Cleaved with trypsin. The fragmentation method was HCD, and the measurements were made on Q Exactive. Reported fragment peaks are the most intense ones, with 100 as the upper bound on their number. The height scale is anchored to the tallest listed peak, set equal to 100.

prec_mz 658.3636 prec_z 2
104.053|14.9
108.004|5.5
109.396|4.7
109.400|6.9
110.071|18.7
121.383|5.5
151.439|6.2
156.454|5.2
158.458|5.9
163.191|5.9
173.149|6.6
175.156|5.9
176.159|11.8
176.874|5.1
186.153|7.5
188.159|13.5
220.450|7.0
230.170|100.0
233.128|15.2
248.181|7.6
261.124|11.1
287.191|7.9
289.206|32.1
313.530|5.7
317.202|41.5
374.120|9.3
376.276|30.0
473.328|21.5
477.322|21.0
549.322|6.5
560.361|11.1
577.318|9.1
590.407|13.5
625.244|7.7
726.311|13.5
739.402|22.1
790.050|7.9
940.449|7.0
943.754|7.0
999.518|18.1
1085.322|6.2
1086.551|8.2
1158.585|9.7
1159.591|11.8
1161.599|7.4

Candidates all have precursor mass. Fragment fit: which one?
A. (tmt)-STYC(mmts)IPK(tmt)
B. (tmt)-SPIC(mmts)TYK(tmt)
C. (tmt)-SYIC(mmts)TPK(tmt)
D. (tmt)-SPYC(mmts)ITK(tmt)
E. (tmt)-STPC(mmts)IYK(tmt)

Option D, (tmt)-SPYC(mmts)ITK(tmt).

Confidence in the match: secure, 98%
Matched peaks: 230.170 -> intact tag | 289.206 -> a(1) | 317.202 -> b(1) | 376.276 -> y(1) | 477.322 -> y(2) | 549.322 -> a(3) | 577.318 -> b(3) | 590.407 -> y(3) | 726.311 -> b(4) | 739.402 -> y(4) | 940.449 -> b(6) | 999.518 -> y(6)